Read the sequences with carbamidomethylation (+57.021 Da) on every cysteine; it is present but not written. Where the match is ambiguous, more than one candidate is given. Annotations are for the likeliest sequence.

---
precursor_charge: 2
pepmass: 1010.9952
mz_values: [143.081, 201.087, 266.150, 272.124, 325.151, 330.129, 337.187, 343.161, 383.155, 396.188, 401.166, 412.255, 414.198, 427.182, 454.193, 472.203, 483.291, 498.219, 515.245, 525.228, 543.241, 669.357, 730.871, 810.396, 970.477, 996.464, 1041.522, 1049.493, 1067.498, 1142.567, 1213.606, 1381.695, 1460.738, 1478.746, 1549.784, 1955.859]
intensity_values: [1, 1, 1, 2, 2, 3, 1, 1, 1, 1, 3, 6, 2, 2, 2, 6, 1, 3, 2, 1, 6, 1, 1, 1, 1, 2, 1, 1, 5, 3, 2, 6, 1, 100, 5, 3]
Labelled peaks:
m/z 143.081: b2
m/z 201.087: internal AE
m/z 266.150: internal APP
m/z 272.124: b3
m/z 330.129: internal AEE
m/z 337.187: internal AAPP
m/z 383.155: b4-H2O
m/z 401.166: b4
m/z 412.255: y4
m/z 454.193: b5-H2O
m/z 472.203: b5
m/z 483.291: y5
m/z 515.245: a6
m/z 525.228: b6-H2O
m/z 543.241: b6
m/z 669.357: y7
m/z 730.871: y16-H2O^2
m/z 970.477: y10
m/z 1041.522: y11
m/z 1142.567: y12
m/z 1213.606: y13
m/z 1381.695: y15
m/z 1460.738: y16-H2O
m/z 1478.746: y16
m/z 1549.784: y17
Best hit: AAEEAAPPAATATAEGEAPPAK, 0.99
Formula: C86H137N23O33
Explained intensity: 87%
Backbone bonds with an ion: 13 of 21
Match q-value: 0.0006

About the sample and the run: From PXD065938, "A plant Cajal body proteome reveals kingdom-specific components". Species of origin: Nicotiana benthamiana. Sample conditions: material: leaf nuclear fractions and isolated Cajal bodies; extract: fluorescence-activated sorted nuclei and particles, crosslink reversed; method: label-free, Orbitrap Exploris 480, top20 HCD; pooled peak list. Digestion protease: trypsin. Multiply charged fragments may be listed at their singly charged m/z, since the data were charge-deconvoluted.